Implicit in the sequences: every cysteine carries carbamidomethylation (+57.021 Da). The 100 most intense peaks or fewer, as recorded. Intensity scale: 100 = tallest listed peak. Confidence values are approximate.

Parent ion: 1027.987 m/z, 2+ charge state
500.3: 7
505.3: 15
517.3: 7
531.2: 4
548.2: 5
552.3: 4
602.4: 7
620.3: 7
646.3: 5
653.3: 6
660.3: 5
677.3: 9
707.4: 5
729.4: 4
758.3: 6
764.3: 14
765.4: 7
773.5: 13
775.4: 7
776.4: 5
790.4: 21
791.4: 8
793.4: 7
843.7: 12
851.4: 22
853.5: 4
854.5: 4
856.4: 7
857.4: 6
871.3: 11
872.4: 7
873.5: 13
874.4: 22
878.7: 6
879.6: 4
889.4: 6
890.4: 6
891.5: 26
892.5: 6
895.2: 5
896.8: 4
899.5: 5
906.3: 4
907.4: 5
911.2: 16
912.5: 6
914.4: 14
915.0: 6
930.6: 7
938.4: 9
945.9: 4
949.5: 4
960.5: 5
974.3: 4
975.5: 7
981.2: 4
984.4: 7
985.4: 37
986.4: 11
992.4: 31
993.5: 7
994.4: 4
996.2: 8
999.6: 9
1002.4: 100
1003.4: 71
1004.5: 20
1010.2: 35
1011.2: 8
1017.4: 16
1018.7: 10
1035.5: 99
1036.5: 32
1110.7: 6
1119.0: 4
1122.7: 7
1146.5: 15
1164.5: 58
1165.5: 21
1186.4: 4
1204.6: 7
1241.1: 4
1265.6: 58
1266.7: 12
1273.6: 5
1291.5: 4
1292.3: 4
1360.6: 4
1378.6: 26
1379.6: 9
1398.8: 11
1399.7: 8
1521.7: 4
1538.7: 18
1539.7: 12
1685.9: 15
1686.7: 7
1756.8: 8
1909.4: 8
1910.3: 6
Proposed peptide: NIAAFCLTEPSSGSDASSIK (almost certain)
Modifications: only the fixed ones
Monoisotopic mass: 2053.9626 Da
Cleavages seen: 14 of 19
Neutral mass: 2053.959 Da
Stretches of unproven order: N1-I2, A16-K20
What each peak is: 500.3: b5-17, 505.3: y5, 517.3: b5, 602.4: y6-18, 620.3: y6, 660.3: b6-17, 677.3: b6, 707.4: y7, 764.3: y8, 765.4: y8 13C, 773.5: b7-17, 790.4: b7, 791.4: b7 13C, 843.7: y16^2+, 851.4: y9, 873.5: b8-18, 874.4: b8-17, 891.5: b8, 892.5: b8 13C, 914.4: y18^2+, 938.4: y10, 992.4: a9, 1002.4: b9-18, 1003.4: b9-18 13C, 1017.4: y11-18, 1035.5: y11, 1036.5: y11 13C, 1146.5: y12-18, 1164.5: y12, 1165.5: y12 13C, 1204.6: b11, 1265.6: y13, 1266.7: y13 13C, 1273.6: b12-18, 1291.5: b12, 1292.3: b12 13C, 1360.6: y14-18, 1378.6: y14, 1379.6: y14 13C, 1521.7: y15-17, 1538.7: y15, 1539.7: y15 13C, 1685.9: y16, 1686.7: y16 13C, 1756.8: y17

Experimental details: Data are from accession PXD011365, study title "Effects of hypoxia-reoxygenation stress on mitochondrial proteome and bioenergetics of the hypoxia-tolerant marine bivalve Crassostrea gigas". The material is from Magallana gigas. Experimental condition: material: gill mitochondria; extract: phosphoprotein-enriched mitochondrial proteins. The proteins underwent trypsin digestion. Fragments were measured at unit resolution, so match them within 0.5 m/z.